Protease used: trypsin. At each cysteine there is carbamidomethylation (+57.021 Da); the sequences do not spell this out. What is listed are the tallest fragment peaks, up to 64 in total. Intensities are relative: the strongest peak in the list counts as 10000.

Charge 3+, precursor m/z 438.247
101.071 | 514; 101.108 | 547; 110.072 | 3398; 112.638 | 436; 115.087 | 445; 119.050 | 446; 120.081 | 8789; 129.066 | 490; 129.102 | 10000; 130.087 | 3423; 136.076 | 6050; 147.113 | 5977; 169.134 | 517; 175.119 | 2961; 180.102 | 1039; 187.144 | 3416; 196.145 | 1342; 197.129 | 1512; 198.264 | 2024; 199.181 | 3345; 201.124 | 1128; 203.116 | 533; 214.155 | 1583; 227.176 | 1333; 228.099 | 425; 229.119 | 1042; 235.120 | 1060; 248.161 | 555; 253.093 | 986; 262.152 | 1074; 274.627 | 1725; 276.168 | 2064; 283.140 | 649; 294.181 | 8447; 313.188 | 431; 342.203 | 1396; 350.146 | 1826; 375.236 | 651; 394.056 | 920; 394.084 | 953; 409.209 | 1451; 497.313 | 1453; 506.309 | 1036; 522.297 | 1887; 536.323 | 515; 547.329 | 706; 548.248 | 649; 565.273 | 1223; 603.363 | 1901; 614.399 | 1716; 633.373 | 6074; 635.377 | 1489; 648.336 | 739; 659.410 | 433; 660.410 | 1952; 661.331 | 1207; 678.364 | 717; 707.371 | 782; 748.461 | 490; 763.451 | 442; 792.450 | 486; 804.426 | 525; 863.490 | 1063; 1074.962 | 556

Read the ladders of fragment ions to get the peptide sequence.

The 3+ precursor at m/z 438.247 corresponds to a neutral mass of 1311.719 Da.

y series, read from the C-terminus, beginning at water plus a proton (19.018):
y1 147.113: +128.095 = K
y2 294.181: +147.068 = F
y3 409.209: +115.028 = D
y4 522.297: +113.088 = L/I
y5 635.377: +113.080 = L/I
y6 748.461: +113.084 = L/I
y7 863.490: +115.029 = D
From the final y ion to the whole peptide (MH+): 449.24 = a gap (residues unknown)

We read the b series from the N-terminus, starting from a proton (1.007):
b ion 313.188: +312.181 = a gap (residues unknown)
b ion 565.273: +252.085 = a gap that fits D + H (order open)
b ion 678.364: +113.091 = L/I

Given the precursor mass, the b ion at 313.188 and the y ion at 863.490 break bonds that are 137.06 apart: H

Reading, N- to C-terminus: (312.181 Da)HDLLLDFK (unresolved stretches are given as masses). I and L are not distinguished.

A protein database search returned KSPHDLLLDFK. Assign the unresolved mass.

312.181 Da is KSP, whose residues add up to 312.180.
The whole peptide comes to 1311.719 Da, against 1311.719 measured.

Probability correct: 99%
Fragment assignments:
147.113: y1
294.181: y2
409.209: y3
522.297: y4
635.377: y5
748.461: y6
863.490: y7
313.188: b3
565.273: b5
283.140: b5 2+
678.364: b6
129.102: y1-H2O
130.087: y1-NH3
548.248: b5-NH3
274.627: b5-NH3 2+
661.331: b6-NH3
101.108: a1
342.203: internal DLL
350.146: internal PHD
110.072: Imm-H
120.081: Imm-F